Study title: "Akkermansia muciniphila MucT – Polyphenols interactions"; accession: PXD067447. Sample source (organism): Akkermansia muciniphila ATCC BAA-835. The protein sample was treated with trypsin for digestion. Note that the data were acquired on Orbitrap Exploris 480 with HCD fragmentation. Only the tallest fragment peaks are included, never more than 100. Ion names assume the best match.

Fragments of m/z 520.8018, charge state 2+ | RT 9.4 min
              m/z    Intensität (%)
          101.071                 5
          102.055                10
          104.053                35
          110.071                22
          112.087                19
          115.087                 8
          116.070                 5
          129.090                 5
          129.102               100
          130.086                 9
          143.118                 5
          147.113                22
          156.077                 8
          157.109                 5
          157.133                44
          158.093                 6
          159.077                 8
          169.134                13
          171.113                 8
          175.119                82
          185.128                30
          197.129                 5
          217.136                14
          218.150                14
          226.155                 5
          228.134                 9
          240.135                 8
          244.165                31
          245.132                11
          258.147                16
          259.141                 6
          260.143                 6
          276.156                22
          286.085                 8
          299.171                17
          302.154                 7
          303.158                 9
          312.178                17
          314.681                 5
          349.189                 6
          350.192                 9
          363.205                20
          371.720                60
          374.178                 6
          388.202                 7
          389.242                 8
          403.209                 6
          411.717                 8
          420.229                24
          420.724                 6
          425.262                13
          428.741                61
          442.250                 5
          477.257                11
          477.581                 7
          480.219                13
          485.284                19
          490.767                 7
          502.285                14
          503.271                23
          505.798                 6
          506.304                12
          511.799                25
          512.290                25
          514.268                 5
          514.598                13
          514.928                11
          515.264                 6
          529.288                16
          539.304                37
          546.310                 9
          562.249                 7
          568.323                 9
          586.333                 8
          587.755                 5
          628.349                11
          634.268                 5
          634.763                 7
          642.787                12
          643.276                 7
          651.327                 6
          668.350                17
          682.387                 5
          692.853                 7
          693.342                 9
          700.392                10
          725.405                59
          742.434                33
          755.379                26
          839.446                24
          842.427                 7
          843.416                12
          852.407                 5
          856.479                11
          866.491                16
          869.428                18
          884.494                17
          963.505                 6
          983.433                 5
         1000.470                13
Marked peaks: 175.119 is y1 +R, 546.310 is y4 +SQR, 742.434 is y6 +PV, 371.720 is y6^2, 856.479 is y7 +N, 428.741 is y7^2, 485.284 is y8^2 +L, 185.128 is b2 +AL, 299.171 is b3 +N, 866.491 is b8, 157.109 is y1-H2O, 158.093 is y1-NH3, 442.250 is y3-NH3, 529.288 is y4-NH3, 628.349 is y5-NH3, 314.681 is y5-NH3^2, 725.405 is y6-NH3, 363.205 is y6-NH3^2, 839.446 is y7-NH3, 420.229 is y7-NH3^2, 157.133 is a2, 511.799 is precursor-H2O^2, 512.290 is precursor-NH3^2, 568.323 is PVSQR internal, 101.071 is Imm-Q, 112.087 is Imm-R-NH3
Ranked matches:
1) ALNPVSQRR, very likely, 95%
Chemical formula: C43H77N17O13
Monoisotopic mass: 1039.5887 Da
Intensity explained: 42%
Cleavages seen: 5 of 8
Protein: Aminopeptidase (Amuc_1280, B2URM0)
Residues: 117-125